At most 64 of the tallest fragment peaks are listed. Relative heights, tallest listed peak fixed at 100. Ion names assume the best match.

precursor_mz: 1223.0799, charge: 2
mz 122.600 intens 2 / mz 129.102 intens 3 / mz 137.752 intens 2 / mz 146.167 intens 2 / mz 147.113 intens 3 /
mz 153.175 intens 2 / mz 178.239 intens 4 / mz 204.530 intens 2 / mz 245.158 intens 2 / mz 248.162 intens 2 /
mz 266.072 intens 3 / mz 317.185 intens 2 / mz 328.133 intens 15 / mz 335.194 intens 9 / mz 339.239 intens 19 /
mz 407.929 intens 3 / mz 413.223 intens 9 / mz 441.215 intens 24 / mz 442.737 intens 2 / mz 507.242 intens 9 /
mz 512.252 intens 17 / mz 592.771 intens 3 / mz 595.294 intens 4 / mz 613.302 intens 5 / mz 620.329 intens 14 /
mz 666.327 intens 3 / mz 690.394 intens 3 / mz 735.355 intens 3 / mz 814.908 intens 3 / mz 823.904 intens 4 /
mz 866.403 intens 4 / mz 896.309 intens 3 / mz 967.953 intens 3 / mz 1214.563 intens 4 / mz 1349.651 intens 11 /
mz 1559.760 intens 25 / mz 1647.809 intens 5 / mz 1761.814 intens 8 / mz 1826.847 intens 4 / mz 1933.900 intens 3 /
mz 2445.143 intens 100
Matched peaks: 147.113 y1; 248.162 y2; 335.194 y3; 507.242 y5; 620.329 y6; 735.355 y7; 866.403 y8; 1349.651 y12; 1559.760 y14; 823.904 y15 2+; 1761.814 y16; 1933.900 y18; 328.133 b3; 441.215 b4; 512.252 b5; 613.302 b6; 129.102 y1-H2O; 317.185 y3-H2O; 814.908 y15-H2O 2+; 595.294 b6-H2O; 666.327 b7-H2O; 413.223 a4; 1214.563 p-NH3 2+; 339.239 PLK internal
Putative peptide: C(+39.99)LALATADSPLKPEEMDLGDSTK
Estimated probability: 70%
Alternative assignments: anything else, 30%
Measured neutral mass: 2444.145 Da

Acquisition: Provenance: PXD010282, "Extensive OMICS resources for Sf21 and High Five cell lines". Species in the dataset: Spodoptera frugiperda and Trichoplusia ni. Conditions of this sample: strain: High Five; material: cells; extract: tryptic peptides, high pH reversed-phase prefractionated; method: MaxQuant Andromeda peak list, HCD FTMS. Enzyme used for proteolysis: trypsin. Charge deconvolution was applied to those fragments whose charge was readable.